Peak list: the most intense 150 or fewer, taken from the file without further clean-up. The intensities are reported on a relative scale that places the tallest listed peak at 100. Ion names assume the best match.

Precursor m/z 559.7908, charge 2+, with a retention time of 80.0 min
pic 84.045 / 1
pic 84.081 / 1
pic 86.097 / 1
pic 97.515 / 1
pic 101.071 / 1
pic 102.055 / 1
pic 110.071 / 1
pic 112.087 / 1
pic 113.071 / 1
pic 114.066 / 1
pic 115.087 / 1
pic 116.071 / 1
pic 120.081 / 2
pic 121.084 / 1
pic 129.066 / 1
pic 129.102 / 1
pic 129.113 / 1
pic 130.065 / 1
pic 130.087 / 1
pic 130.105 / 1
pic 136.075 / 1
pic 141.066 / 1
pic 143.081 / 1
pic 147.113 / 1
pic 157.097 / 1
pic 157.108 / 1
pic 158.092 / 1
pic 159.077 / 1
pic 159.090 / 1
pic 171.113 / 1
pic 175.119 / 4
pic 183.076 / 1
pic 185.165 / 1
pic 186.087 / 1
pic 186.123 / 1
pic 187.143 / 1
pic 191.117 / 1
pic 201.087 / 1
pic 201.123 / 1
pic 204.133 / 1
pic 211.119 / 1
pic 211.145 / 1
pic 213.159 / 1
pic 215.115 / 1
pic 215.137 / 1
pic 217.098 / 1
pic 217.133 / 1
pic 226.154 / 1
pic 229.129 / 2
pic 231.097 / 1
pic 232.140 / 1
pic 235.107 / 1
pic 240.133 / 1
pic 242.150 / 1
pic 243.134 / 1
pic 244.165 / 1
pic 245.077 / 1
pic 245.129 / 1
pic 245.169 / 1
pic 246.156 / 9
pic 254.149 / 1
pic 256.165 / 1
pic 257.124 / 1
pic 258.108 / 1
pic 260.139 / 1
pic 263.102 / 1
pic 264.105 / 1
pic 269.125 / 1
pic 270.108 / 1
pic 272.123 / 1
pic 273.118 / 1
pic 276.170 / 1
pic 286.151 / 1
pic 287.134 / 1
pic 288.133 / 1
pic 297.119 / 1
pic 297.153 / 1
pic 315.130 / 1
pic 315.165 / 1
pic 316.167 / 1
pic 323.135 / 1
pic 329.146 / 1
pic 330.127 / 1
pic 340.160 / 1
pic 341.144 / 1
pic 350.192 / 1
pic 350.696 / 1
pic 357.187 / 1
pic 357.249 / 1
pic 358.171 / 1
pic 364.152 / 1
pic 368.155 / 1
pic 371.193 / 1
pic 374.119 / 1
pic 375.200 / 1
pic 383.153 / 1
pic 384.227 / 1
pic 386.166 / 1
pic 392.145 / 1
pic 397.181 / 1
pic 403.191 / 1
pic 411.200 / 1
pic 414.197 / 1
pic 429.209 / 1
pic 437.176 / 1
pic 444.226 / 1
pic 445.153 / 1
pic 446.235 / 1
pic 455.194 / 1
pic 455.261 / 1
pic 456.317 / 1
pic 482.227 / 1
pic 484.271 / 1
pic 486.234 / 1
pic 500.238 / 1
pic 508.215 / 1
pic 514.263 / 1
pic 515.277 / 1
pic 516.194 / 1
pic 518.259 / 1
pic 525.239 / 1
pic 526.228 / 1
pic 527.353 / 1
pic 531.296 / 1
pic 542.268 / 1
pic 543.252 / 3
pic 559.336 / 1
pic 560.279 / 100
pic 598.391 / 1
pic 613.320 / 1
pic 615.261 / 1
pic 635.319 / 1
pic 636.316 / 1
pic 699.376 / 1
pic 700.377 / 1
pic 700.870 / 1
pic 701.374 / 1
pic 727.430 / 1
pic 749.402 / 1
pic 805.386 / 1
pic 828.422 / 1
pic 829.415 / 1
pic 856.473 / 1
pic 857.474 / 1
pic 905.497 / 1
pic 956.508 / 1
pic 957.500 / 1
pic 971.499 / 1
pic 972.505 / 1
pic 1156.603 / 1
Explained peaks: y1+ +K 147.113; y2+ +P 244.165; y3+ +L 357.249; y4+ +V 456.317; y5+ +A 527.353; y6+ +A 598.391; y7+ +E 727.430; y8+ +E 856.473; y9+ +D 971.499; b2+ +FD 263.102; b3+ +E 392.145; y1-H2O+ 129.102; y1-NH3+ 130.087; y2-H2O+ 226.154; a2+ 235.107; a3+ 364.152; Imm-E-H2O 84.045; Imm-K-NH3 84.081; Imm-L/I 86.097; Imm-E 102.055; Imm-F 120.081; Imm-F M+1 121.084; y2+ M+1 245.169; b2+ M+1 264.105; y8+ M+1 857.474; y9+ M+1 972.505
Peptide call: FDEEAAVLPK
Match confidence: firm
Elemental formula: C51H79N11O17
Monoisotopic mass: 1117.5655 Da
Mass error: +1.3 ppm
Bond coverage: 9 of 9
Stretches of unproven order: none

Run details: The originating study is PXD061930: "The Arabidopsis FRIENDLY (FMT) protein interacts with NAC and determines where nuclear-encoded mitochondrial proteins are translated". Sample origin: Arabidopsis thaliana. The sample: material: seedlings; time: 8 days growth, 6 h biotin labelling; medium: liquid medium; extract: streptavidin-purified biotinylated proteins, on-bead trypsin digest. Digest: trypsin. For these measurements the instrument was Q Exactive Plus.